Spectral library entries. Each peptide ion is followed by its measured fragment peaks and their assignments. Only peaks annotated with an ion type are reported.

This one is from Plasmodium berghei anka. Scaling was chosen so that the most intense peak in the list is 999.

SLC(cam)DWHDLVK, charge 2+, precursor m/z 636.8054
129.102 561 y1-H2O
130.086 305 y1-NH3
133.043 204 C(cam) immonium
147.113 472 y1
159.092 240 W immonium
173.128 999 a2
201.123 200 b2
276.065 132 internal C(cam)D
474.290 141 y4
536.748 484 y8++
611.350 282 y5
797.431 299 y6
912.456 271 y7
1027.428 174 b8
1072.488 914 y8
1126.506 138 b9
Conf.: 0.99

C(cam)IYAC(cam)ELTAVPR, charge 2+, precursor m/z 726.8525
133.043 47 a1
136.076 63 Y immonium
175.119 31 y1
246.127 849 a2
255.145 31 y2-NH3
272.172 205 y2
274.122 327 b2
371.240 64 y3
395.139 37 internal YAC(cam)
409.190 21 a3
437.185 132 b3
442.277 68 y4
508.223 51 b4
543.325 122 y5
656.409 120 y6
785.452 151 y7
945.482 414 y8
1016.519 535 y9
1179.582 999 y10
Conf.: 0.99

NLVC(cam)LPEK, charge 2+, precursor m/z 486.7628
129.102 127 y1-H2O
130.086 73 y1-NH3
147.113 119 y1
200.139 999 a2
227.103 76 internal PE
228.134 200 b2
246.127 37 internal C(cam)L-CO
258.145 62 y2-H2O
260.106 72 internal VC(cam)
274.122 35 internal C(cam)L
276.155 83 y2
327.203 102 b3
340.187 50 internal LPE
355.198 59 y3-H2O
373.208 800 y3
646.323 490 y5
745.391 916 y6
858.473 35 y7
Conf.: 0.99